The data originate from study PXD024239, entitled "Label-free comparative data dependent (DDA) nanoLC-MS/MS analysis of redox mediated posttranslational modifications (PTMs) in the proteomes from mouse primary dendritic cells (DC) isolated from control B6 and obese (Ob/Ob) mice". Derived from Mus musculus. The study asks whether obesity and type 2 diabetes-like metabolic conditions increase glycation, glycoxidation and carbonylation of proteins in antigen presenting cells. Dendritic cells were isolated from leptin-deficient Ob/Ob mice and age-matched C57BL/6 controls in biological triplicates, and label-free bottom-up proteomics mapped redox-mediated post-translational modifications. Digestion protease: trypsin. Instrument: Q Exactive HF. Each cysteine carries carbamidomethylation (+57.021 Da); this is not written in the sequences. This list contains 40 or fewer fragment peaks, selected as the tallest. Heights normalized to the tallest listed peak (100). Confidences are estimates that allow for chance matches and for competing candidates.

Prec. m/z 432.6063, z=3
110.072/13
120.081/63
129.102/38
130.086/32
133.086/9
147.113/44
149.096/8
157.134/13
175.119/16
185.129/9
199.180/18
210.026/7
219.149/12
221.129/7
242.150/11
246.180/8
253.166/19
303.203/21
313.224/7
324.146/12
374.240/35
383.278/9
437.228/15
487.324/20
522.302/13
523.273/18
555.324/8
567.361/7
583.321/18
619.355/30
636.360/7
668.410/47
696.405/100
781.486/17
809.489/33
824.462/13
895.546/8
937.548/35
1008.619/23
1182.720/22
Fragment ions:
y1	147.113
y2	246.180
y3	303.203
y4	374.240
y5	487.324
y11	1182.720
b3	383.278
b5	567.361
b6	696.405
b7	809.489
y1-H2O	129.102
y1-NH3	130.086
a2	199.180
a6	668.410
int(LA-CO)	157.134
int(LA)	185.129
int(LAG)	242.150
Proposed sequence: ILRPSELLAGVK (confidence 99%)
PTMs: none | Backbone bonds with an ion: 9 of 11 | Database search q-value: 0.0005 | Source protein: Nck-associated protein 1-like (Nckap1l, Q8K1X4) | Species: Mus musculus